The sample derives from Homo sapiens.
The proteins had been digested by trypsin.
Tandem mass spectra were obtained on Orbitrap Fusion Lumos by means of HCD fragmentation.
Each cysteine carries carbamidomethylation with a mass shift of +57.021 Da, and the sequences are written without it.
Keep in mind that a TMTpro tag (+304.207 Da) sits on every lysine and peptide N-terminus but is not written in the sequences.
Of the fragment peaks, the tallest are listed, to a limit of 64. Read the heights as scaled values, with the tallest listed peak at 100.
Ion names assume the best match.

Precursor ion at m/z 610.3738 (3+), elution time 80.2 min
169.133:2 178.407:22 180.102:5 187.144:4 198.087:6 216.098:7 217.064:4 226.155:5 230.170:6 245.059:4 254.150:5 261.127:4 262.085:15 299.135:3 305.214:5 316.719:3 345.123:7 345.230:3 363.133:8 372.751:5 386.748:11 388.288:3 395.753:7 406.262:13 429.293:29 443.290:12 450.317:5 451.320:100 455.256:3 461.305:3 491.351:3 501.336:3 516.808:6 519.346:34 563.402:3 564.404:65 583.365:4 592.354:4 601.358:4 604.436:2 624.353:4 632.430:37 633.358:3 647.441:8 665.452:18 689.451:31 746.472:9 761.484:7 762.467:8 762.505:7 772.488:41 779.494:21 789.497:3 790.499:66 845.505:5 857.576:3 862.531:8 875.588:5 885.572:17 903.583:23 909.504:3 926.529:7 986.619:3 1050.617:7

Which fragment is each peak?
451.32: y(1) +K; 564.40: y(2) +I; 665.45: y(3) +T; 779.49: y(4) +N; 926.53: y(5) +M[Oxidation]; 406.26: b(1) +T; 519.35: b(2) +I; 632.43: b(3) +L; 689.45: b(4) +G; 790.50: b(5) +T; 903.58: b(6) +I; 1050.62: b(7) +M[Oxidation]; 647.44: y(3)-H2O; 761.48: y(4)-H2O; 762.47: y(4)-NH3; 862.53: y(5)-CH4SO; 909.50: y(5)-NH3; 455.26: y(5)-NH3(2+); 501.34: b(2)-H2O; 772.49: b(5)-H2O; 885.57: b(6)-H2O; 986.62: b(7)-CH4SO; 491.35: a(2); 604.44: a(3); 762.51: a(5); 875.59: a(6); 198.09: internal NT-H2O; 216.10: internal NT; 261.13: internal IM[Oxidation]; 262.09: internal M[Oxidation]N; 345.12: internal M[Oxidation]NT-H2O; 363.13: internal M[Oxidation]NT; 305.21: intact tag

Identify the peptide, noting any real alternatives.
TILGTIM[Oxidation]NTIK (almost certain, 99%)

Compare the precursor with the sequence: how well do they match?
The error is +0.4 ppm, given a calculated m/z of 610.3736.